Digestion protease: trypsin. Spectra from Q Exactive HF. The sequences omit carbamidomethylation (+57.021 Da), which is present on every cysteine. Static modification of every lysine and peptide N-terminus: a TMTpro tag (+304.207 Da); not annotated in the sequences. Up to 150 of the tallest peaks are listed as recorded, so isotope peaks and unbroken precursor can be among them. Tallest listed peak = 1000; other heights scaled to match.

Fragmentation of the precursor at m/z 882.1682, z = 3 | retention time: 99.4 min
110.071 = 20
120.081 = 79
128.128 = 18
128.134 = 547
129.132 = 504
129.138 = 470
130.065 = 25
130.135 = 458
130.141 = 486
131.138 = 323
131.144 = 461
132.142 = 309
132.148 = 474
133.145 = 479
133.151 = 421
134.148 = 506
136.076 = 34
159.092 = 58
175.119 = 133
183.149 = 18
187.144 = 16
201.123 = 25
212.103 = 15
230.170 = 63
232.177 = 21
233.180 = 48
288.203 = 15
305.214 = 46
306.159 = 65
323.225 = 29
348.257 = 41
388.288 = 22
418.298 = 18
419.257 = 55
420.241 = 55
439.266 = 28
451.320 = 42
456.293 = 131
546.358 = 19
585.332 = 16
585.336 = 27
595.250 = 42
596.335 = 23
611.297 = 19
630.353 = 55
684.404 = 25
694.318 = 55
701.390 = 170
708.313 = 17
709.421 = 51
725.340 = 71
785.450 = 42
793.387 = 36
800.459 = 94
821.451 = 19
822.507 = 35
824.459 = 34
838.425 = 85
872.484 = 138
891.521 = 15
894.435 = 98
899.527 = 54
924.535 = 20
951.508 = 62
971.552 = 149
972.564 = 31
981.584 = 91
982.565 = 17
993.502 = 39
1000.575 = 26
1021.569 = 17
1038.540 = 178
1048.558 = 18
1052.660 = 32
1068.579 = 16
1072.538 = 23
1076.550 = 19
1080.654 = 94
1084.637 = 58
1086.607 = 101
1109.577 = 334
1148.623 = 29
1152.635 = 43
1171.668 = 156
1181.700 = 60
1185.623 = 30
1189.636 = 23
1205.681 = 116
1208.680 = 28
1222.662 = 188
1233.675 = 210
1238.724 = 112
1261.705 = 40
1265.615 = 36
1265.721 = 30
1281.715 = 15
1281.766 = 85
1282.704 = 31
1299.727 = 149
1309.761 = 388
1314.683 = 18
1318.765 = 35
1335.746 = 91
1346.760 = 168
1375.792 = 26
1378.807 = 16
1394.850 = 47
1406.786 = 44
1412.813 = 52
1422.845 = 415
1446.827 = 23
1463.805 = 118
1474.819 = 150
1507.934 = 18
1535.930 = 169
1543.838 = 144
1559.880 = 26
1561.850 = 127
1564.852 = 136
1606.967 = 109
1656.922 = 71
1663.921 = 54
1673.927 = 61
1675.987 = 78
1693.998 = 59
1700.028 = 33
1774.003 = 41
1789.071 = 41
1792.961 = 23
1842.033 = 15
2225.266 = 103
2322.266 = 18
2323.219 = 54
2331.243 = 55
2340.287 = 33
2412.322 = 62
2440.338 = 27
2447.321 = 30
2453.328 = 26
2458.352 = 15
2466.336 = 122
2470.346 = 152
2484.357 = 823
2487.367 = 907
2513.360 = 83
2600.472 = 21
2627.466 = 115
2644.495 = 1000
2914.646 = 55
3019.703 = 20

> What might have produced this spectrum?
DKEVTGALIASLINCYIR (high, 99%)

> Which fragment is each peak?
ion	m/z
tag reporter	128.128
tag reporter	128.134
tag reporter	129.132
tag reporter	129.138
tag reporter	130.135
tag reporter	130.141
tag reporter	131.138
tag reporter	131.144
tag reporter	132.142
tag reporter	132.148
tag reporter	133.145
tag reporter	133.151
tag reporter	134.148
immonium Y	136.076
y1	175.119
y2	288.203
whole tag	305.214
b1	420.241
y4	611.297
y5-NH3	708.313
y5	725.340
y6	838.425
y7	951.508
b3	981.584
y8	1038.540
a4	1052.660
b4	1080.654
y9	1109.577
b5	1181.700
y10	1222.662
b6	1238.724
a7	1281.766
b7	1309.761
y11	1335.746
a8	1394.850
y12	1406.786
b8	1422.845
y13	1463.805
a9	1507.934
b9	1535.930
y14	1564.852
b10	1606.967
y15	1663.921
b11-H2O	1675.987
b11	1693.998
b12-H2O	1789.071
y16	1792.961
y17	2225.266
b16-NH3	2340.287
precursor	2644.495

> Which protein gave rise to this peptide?
Nucleoporin 155 (Nup155, A0A0G2K7T6), residues 829 to 846.

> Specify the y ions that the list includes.
y1, y2, y4, y5, y6, y7, y8, y9, y10, y11, y12, y13, y14, y15, y16 and y17.

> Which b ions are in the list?
b1, b3, b4, b5, b6, b7, b8, b9, b10 and b11.